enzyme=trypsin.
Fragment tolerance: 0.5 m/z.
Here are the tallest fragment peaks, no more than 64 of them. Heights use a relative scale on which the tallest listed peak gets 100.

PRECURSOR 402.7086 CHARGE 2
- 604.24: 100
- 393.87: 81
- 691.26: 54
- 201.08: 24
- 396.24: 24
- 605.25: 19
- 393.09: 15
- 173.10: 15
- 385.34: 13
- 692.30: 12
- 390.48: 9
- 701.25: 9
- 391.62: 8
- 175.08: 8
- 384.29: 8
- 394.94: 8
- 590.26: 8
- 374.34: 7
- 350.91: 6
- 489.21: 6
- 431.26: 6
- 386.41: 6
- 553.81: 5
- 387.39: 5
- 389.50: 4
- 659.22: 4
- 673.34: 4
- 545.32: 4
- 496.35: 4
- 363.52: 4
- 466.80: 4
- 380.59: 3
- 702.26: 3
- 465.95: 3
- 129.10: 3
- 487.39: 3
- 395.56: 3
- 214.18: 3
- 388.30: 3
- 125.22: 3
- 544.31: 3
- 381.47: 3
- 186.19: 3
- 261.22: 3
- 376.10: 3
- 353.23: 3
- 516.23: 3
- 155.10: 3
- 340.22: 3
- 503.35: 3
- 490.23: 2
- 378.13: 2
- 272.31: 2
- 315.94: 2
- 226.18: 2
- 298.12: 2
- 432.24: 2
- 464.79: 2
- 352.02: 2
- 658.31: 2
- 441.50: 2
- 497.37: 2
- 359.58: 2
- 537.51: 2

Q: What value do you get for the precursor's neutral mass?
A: The value is 803.403 Da, the product of (m/z − 1.00728) and 2.

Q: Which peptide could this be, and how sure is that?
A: LSDDINK (confident)

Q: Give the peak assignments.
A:
129.10: y1-H2O
173.10: a2
201.08: b2
261.22: y2
298.12: b3-H2O
374.34: y3
393.87: precursor-H2O++
489.21: y4
490.23: y4 iso1
544.31: b5
604.24: y5
605.25: y5 iso1
658.31: b6
673.34: y6-H2O
691.26: y6
692.30: y6 iso1

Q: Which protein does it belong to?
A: Multidrug resistance protein 1 (A0A8W8MIK6), residues 257 to 263 (not unique: other genes encoding it, 2).